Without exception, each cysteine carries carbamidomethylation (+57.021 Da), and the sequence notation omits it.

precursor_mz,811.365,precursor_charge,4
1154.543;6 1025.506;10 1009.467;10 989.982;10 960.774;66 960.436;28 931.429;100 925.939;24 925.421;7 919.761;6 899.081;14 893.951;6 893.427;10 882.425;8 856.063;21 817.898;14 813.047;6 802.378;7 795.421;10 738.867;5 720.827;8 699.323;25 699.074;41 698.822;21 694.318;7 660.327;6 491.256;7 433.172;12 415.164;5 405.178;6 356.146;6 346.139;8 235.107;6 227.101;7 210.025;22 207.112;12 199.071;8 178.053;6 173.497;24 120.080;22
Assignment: ESFSPEEEEEAKSEGTSARPGSEAMVASSAR (90%)
Molecular formula: C131H208N38O56S
Intensity explained: 66%
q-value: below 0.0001
Protein: AHNAK nucleoprotein 2 (Ahnak2, A0A7N9VR94)
Residues: 3448-3478
Order not shown by the fragments: E1-S2, G15-T16, S17-V26, A27-R31
Marked peaks:
1154.543;6 [y_23++] 1025.506;10 [y_21++] 1009.467;10 [y_29+++] 989.982;10 [y_20++] 960.774;66 [y_28+++ iso1] 960.436;28 [y_28+++] 931.429;100 [y_27+++] 925.939;24 [y_19++] 925.421;7 [unassigned] 919.761;6 [unassigned] 899.081;14 [y_26+++] 893.951;6 [unassigned] 893.427;10 [unassigned] 882.425;8 [y_18++] 856.063;21 [y_25+++] 817.898;14 [y_17++] 813.047;6 [y_24+++] 802.378;7 [unassigned] 795.421;10 [unassigned] 738.867;5 [y_15++] 720.827;8 [unassigned] 699.323;25 [unassigned] 699.074;41 [unassigned] 698.822;21 [unassigned] 694.318;7 [unassigned] 660.327;6 [y_20+++] 491.256;7 [y_5] 433.172;12 [b_4-H2O] 415.164;5 [unassigned] 405.178;6 [unassigned] 356.146;6 [int. PEE] 346.139;8 [b_3-H2O] 235.107;6 [int. SF] 227.101;7 [int. PE] 210.025;22 [unassigned] 207.112;12 [int. SF-CO] 199.071;8 [b_2-H2O] 178.053;6 [unassigned] 173.497;24 [unassigned] 120.080;22 [immonium F]

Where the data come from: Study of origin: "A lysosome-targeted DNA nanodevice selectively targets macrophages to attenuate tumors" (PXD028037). Sample: Mus musculus. Protease for the digest: trypsin. Acquired on Orbitrap Fusion Lumos with HCD.